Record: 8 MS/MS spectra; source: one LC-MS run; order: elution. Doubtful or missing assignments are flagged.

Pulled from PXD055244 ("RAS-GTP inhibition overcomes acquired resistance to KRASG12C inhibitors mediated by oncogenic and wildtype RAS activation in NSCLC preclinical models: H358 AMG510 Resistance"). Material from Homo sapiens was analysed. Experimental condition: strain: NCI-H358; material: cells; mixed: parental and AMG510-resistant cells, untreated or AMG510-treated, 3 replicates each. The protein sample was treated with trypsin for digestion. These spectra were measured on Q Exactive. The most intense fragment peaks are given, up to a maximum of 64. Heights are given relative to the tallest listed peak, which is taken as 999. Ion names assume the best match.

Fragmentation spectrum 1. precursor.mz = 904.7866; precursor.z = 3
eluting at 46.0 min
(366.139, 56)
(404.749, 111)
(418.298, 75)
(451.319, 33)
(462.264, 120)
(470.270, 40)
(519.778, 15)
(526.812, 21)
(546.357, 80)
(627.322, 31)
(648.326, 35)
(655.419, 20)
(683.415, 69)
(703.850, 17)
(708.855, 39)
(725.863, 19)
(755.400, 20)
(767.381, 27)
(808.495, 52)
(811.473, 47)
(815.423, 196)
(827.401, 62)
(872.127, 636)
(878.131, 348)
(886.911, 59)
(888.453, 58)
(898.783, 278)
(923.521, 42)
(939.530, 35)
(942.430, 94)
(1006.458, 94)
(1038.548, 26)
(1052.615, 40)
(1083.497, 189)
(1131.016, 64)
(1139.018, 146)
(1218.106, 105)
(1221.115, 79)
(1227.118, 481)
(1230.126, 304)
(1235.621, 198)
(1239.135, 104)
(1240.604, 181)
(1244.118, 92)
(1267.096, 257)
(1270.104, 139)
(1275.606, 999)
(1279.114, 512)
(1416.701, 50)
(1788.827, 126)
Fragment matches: 404.749 [y4++]; 418.298 [b1]; 451.319 [y1]; 462.264 [y5++]; 470.270 [b5++]; 519.778 [y6++]; 526.812 [b6++]; 546.357 [b2]; 627.322 [y8++]; 648.326 [b7++]; 655.419 [a3]; 683.415 [b3]; 708.855 [y9++]; 808.495 [y4]; 811.473 [b4]; 886.911 [y11++]; 898.783 [precursor-NH3+++]; 923.521 [y5]; 939.530 [b5]; 942.430 [y12-NH3++]; 1006.458 [y13-NH3++]; 1038.548 [y6]; 1052.615 [b6]; 1083.497 [y14++]; 1131.016 [b15++]; 1139.018 [y15-NH3++]; 1235.621 [y8-H2O]; 1416.701 [y9]; 1788.827 [b11]
Candidates, best first:
  [TMTpro]-LQHQQLY[Phospho]YSQDDSNRK[TMTpro] isolated at M+1: 0.99
Formula: C102[13C]14H182N29[15N]4O39P
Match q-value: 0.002
Species: Homo sapiens
Observed mass: 2711.338 Da (M+1 peak)

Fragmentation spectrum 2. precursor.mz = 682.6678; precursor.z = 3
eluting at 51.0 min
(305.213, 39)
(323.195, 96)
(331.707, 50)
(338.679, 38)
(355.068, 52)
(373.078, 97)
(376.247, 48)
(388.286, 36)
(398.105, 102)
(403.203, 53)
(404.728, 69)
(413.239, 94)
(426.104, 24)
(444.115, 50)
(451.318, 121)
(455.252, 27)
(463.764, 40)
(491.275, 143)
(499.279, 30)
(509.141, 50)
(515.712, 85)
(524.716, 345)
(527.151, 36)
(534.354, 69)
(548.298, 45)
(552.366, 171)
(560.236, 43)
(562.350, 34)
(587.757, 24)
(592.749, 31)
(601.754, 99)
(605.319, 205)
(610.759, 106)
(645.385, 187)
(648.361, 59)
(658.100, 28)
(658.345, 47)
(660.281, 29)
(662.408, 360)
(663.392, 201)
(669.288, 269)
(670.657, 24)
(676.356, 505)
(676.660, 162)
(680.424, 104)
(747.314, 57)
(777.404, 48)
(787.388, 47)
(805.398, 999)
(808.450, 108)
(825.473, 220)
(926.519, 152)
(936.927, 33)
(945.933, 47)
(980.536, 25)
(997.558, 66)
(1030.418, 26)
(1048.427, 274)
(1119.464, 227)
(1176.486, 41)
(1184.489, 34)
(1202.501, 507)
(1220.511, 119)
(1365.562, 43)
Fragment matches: no assignments
Candidates, best first: unidentified
Observed mass: 2044.982 Da

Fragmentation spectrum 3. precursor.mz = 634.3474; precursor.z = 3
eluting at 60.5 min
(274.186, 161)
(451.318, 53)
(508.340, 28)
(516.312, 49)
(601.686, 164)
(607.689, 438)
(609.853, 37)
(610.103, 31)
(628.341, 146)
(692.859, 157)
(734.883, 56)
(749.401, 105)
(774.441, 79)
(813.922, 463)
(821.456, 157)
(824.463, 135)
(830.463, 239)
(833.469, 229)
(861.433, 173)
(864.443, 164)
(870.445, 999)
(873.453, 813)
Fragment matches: 274.186 [y2]; 516.312 [y4]; 628.341 [b4++]; 692.859 [b5++]; 749.401 [b6++]; 813.922 [b7++]
Candidates, best first:
  [TMTpro]-QK[TMTpro]Y[Phospho]FELEVR isolated at M+1: 0.99
Formula: C72[13C]14H137N16[15N]4O25P
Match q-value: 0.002
Species: Homo sapiens
Observed mass: 1900.020 Da (M+1 peak)

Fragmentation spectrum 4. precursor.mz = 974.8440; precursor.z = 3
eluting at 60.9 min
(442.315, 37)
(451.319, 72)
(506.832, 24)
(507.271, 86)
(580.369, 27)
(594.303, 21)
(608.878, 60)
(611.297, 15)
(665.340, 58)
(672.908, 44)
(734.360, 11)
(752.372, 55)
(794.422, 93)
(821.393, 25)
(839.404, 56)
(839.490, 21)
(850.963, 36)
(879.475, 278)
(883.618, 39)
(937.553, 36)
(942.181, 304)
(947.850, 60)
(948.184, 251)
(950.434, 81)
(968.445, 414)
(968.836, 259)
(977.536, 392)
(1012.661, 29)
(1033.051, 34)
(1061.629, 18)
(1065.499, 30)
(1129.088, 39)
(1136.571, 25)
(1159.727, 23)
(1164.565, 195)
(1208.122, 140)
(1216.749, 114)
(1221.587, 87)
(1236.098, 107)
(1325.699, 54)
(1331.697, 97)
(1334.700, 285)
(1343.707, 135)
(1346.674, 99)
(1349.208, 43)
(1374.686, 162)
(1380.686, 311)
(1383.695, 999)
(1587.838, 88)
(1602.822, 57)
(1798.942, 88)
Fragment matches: 442.315 [y2++]; 451.319 [y1]; 506.832 [y3++]; 507.271 [b2]; 580.369 [y4++]; 594.303 [b3]; 608.878 [y5++]; 665.340 [b4]; 672.908 [y6++]; 734.360 [b5-H2O]; 752.372 [b5]; 794.422 [y7++]; 821.393 [b6-H2O]; 839.404 [b6]; 850.963 [y8++]; 879.475 [y9++]; 883.618 [y2]; 950.434 [b7-H2O]; 968.445 [b7]; 968.836 [precursor-NH3+++]; 977.536 [y11++]; 1012.661 [y3]; 1033.051 [y12-H2O++]; 1065.499 [b8]; 1129.088 [y14++]; 1136.571 [a9]; 1159.727 [y4]; 1164.565 [b9]; 1208.122 [y16++]; 1216.749 [y5]; 1221.587 [b10]; 1236.098 [b17++]; 1587.838 [y7]
Candidates, best first:
  [TMTpro]-SDSASSEPVGIY[Phospho]QGFEK[TMTpro]K[TMTpro] isolated at M+1: 0.99
Formula: C108[13C]21H205N24[15N]6O43P
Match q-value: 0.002
Species: Homo sapiens
Observed mass: 2921.510 Da (M+1 peak)

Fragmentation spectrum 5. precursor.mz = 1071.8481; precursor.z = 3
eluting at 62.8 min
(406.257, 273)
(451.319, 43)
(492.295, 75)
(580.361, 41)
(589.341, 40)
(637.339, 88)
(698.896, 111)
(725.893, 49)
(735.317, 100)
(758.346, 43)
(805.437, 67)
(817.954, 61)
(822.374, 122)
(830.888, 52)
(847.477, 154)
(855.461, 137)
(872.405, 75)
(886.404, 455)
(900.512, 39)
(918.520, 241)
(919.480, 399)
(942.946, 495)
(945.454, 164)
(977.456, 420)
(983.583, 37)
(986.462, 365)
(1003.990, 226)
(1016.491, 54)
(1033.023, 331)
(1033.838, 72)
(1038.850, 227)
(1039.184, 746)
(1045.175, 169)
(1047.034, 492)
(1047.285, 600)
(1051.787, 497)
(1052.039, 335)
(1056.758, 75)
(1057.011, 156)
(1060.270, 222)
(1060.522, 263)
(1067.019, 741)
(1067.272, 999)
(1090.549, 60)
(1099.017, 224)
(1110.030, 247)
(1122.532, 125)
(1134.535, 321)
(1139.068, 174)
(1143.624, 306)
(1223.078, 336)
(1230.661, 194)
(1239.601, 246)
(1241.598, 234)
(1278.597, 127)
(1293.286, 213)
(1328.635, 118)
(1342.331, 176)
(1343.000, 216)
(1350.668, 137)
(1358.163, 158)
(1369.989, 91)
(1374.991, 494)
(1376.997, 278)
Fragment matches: 492.295 [b3++]; 637.339 [y7-H3PO4]; 735.317 [y7]; 758.346 [b6++]; 822.374 [b7++]; 847.477 [y9-H3PO4]; 886.404 [b8++]; 918.520 [y10-H3PO4]; 942.946 [b9++]; 945.454 [y9]; 977.456 [b10-H2O++]; 983.583 [b3]; 986.462 [b10++]; 1016.491 [y10]; 1038.850 [precursor-H3PO4+++]; 1039.184 [precursor-H3PO4+++ M+1]; 1099.017 [b13++]; 1134.535 [b14++]; 1230.661 [y14-H3PO4]; 1239.601 [b16++]; 1241.598 [y13]; 1328.635 [y14]; 1358.163 [b19-H3PO4++]
Candidates, best first:
  [TMTpro]-MK[TMTpro]DC[Carbamidomethyl]EY[Phospho]QQISPGAAPLPAS[Phospho]PGAR isolated at M+1: 0.99
Formula: C120[13C]14H218N32[15N]4O46P2S2
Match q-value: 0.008
Species: Homo sapiens
Observed mass: 3212.522 Da (M+1 peak)

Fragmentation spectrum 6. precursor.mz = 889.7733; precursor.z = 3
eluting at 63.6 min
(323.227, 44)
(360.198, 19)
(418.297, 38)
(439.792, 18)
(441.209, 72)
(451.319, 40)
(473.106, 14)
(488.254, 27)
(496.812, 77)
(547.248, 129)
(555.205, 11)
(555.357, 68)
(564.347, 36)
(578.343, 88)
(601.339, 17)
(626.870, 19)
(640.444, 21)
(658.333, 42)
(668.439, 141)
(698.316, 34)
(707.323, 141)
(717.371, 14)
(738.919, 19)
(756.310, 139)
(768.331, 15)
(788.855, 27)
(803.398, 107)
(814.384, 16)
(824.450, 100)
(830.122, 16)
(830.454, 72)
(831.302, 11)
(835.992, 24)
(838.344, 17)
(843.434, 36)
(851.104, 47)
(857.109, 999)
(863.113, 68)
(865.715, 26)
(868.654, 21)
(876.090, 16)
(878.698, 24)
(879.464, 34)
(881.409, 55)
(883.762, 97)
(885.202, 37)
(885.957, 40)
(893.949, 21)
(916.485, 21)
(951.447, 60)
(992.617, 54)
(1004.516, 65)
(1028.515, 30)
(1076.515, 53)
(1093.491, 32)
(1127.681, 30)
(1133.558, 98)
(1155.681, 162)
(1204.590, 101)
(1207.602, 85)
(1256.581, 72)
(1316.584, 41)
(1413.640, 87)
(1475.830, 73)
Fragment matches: 418.297 [b1]; 439.792 [b5++]; 441.209 [y6++]; 496.812 [b6++]; 547.248 [y8++]; 555.205 [y3]; 555.357 [b2]; 578.343 [b7++]; 626.870 [b8++]; 640.444 [a3]; 668.439 [b3]; 707.323 [y12-H3PO4++]; 756.310 [y12++]; 768.331 [y5]; 788.855 [y13-H3PO4++]; 881.409 [y6]; 883.762 [precursor-NH3+++]; 992.617 [b6]; 1093.491 [y8]; 1127.681 [a7]; 1155.681 [b7]; 1316.584 [y11-H3PO4]; 1413.640 [y12-H3PO4]; 1475.830 [b11-H3PO4]
Candidates, best first:
  [TMTpro]-IHLPLNYPPGS[Phospho]PDLGRHY[Phospho]R isolated at M+1: 0.99
Formula: C109[13C]7H179N31[15N]2O35P2
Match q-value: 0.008
Species: Homo sapiens
Observed mass: 2666.298 Da (M+1 peak)

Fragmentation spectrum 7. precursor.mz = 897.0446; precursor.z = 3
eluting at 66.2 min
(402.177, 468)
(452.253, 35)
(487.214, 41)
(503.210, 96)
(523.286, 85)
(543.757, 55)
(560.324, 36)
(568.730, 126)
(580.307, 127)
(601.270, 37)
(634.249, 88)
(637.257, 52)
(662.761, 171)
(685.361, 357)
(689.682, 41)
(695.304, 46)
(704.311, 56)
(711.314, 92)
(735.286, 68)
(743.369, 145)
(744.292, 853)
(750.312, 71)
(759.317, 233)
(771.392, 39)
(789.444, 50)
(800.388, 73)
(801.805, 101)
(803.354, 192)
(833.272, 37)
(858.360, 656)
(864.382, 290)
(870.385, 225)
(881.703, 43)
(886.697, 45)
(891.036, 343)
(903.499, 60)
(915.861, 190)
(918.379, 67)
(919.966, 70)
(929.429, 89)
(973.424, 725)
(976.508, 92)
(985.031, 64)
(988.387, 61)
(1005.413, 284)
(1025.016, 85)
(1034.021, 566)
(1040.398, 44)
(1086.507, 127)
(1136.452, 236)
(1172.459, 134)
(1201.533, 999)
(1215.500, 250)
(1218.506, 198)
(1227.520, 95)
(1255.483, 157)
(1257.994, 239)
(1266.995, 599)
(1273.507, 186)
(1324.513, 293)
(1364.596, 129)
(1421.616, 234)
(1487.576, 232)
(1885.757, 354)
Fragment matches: 402.177 [y6++]; 503.210 [y8++]; 523.286 [b2]; 560.324 [y5]; 568.730 [y9++]; 580.307 [b3]; 634.249 [y10++]; 662.761 [y11++]; 735.286 [y12-H2O++]; 743.369 [b4]; 744.292 [y12++]; 801.805 [y13++]; 803.354 [y6]; 891.036 [precursor-NH3+++]; 915.861 [y15++]; 918.379 [y7]; 973.424 [b6]; 988.387 [y8-NH3]; 1005.413 [y8]; 1086.507 [b7]; 1136.452 [y9]; 1201.533 [b8]; 1324.513 [y11]; 1364.596 [b9]; 1421.616 [b10]; 1487.576 [y12]; 1885.757 [b14]
Candidates, best first:
  [TMTpro]-SMGYDDLDYGMMSDY[Phospho]GTARR isolated at M+1: 0.99
Formula: C103[13C]7H168N27[15N]2O41PS3
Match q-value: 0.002
Species: Homo sapiens
Observed mass: 2688.112 Da (M+1 peak)

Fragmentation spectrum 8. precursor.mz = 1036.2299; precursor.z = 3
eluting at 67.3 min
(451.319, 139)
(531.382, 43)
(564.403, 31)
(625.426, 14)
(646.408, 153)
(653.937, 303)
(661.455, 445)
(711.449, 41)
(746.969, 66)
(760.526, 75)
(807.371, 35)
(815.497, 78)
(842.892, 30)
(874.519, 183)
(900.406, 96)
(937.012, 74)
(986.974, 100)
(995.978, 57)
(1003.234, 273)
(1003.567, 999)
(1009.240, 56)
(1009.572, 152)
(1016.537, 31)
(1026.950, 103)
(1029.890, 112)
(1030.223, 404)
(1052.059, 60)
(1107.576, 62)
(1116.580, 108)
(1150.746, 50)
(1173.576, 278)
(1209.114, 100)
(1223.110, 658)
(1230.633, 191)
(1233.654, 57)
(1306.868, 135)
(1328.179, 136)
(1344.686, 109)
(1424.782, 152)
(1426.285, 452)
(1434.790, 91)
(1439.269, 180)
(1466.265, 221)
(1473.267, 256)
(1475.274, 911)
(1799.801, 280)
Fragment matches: 451.319 [y1]; 531.382 [b2]; 564.403 [y2]; 625.426 [y6++]; 646.408 [b3]; 653.937 [y7++]; 661.455 [y3]; 711.449 [y8++]; 746.969 [y9++]; 760.526 [y4]; 807.371 [b10++]; 815.497 [y10++]; 842.892 [b11++]; 874.519 [b5]; 900.406 [b12++]; 937.012 [y11++]; 1003.234 [precursor-H3PO4+++]; 1003.567 [b6]; 1029.890 [precursor-H2O+++]; 1030.223 [precursor-NH3+++]; 1052.059 [y13++]; 1107.576 [y14-H2O++]; 1116.580 [y14++]; 1173.576 [b15++]; 1223.110 [b16++]; 1230.633 [y16++]; 1233.654 [b8]; 1306.868 [y7]; 1328.179 [b18++]; 1344.686 [y18++]; 1799.801 [b12]
Candidates, best first:
  [TMTpro]-LLDIDETEY[Phospho]HADGGK[TMTpro]VPIK[TMTpro] isolated at M+1: 0.99
Formula: C118[13C]21H225N26[15N]6O44P
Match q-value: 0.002
Species: Homo sapiens
Observed mass: 3105.668 Da (M+1 peak)